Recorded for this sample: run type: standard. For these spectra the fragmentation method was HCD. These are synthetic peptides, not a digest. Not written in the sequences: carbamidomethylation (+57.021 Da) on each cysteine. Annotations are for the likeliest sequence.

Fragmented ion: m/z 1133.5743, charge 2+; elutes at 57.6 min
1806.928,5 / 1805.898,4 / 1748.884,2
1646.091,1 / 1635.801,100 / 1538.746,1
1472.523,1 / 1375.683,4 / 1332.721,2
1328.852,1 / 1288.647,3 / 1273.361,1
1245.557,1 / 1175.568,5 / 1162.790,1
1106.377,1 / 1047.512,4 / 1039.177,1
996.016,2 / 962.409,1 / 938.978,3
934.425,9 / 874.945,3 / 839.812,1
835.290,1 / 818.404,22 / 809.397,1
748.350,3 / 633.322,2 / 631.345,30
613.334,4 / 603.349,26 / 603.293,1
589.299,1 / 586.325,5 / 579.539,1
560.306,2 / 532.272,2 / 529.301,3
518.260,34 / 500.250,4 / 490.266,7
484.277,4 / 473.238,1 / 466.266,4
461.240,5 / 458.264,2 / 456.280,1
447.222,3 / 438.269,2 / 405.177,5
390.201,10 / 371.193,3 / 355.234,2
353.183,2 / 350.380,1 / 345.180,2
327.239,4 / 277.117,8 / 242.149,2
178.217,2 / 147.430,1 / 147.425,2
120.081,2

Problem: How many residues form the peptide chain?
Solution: Residues: 20.

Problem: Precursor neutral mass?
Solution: In daltons, 2265.134, from (m/z − 1.00728) × 2.

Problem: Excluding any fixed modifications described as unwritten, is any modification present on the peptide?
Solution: Negative.

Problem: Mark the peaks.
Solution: y14+ at 1635.801 | b5+ at 518.260 | b6+ at 631.345 | a6+ at 603.349 | y14++ at 818.404 | b3+ at 390.201 | y8+ at 934.425 | b2+ at 277.117 | a5+ at 490.266 | y10+ at 1175.568 | b4+ at 461.240 | y12+ at 1375.683 | y9+ at 1047.512 | b5-H2O+ at 500.250 | b16+ at 1805.898 | b6-H2O+ at 613.334 | y7+ at 748.350 | internal-EIAG at 371.193 | y17++ at 938.978 | y15++ at 874.945 | y11+ at 1288.647 | y6+ at 633.322 | internal-LQI at 355.234 | y15+ at 1748.884 | internal-LQ at 242.149 | immonium F at 120.081 | y5+ at 532.272 | b12+ at 1332.721 | internal-PYSLQ at 589.299 | y13+ at 1538.746 | y14-H2O++ at 809.397

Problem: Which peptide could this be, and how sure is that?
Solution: FEIAGIPYSLQIWDTAGQEK, probability 99%

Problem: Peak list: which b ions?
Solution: b2, b3, b4, b5, b6, b12 and b16.

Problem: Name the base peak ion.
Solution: m/z 1635.801 is due to y14+, that is, the last 14 residues (PYSLQIWDTAGQEK), charge 1+.

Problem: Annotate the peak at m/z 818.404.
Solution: At m/z 818.404 the ion is y14++, which denotes the last 14 residues (PYSLQIWDTAGQEK), charge 2+.